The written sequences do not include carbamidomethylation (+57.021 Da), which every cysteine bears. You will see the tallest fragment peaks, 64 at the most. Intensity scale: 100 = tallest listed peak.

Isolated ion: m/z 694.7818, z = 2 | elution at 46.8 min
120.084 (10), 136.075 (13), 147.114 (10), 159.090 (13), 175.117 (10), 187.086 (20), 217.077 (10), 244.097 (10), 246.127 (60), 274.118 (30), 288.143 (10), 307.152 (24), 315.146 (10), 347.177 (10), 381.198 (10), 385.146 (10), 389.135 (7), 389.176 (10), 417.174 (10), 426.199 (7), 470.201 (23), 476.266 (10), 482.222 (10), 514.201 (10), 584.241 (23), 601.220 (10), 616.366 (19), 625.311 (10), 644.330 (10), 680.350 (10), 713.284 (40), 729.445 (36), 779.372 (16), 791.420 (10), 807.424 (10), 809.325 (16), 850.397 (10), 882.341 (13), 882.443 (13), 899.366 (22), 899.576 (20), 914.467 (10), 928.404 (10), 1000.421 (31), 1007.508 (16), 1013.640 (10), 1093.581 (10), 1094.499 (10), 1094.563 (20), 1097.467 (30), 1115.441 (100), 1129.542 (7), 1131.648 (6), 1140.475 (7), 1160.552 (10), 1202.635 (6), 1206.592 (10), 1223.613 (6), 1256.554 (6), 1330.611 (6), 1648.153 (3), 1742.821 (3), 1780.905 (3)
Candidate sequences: {"SWDTWENYCK": "near certain"}
Calculated mass: 1387.5503 Da | Mass error: -0.9 ppm | Share of listed intensity explained: 41% | Bond coverage: 7 of 9 | From protein: lysozyme (LOC109090952, A0A8C2E3D3) | Residues: 122-131 | Taxon: Cyprinus carpio | Residues the ladder does not order: S1-W2, Y8-C9
Explained peaks:
mz,ion
1115.441,y8+
246.127,a2+
713.284,y5+
1000.421,y7+
274.118,b2+
470.201,y3+
584.241,y4+
899.366,y6+
136.075,imm Y
159.090,imm W
882.341,y6-NH3+
147.114,y1+
417.174,int(TWE)

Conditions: The origin of the sample is Cyprinus carpio. Proteins were digested with trypsin. Note that the instrument was TripleTOF 5600.